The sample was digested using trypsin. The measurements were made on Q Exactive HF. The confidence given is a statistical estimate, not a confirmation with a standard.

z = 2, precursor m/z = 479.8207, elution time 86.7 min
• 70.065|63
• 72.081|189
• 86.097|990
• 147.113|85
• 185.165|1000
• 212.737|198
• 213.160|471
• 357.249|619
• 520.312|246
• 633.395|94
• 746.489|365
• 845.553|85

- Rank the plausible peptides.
  IVLIYPLK 0.99

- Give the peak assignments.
  70.065 immonium P, 72.081 immonium V, 86.097 immonium L/I, 147.113 y1, 185.165 a2, 213.160 b2, 357.249 y3, 520.312 y4, 633.395 y5, 845.553 y7

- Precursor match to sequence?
  From the calculated m/z, 479.8204, an error of +0.6 ppm follows.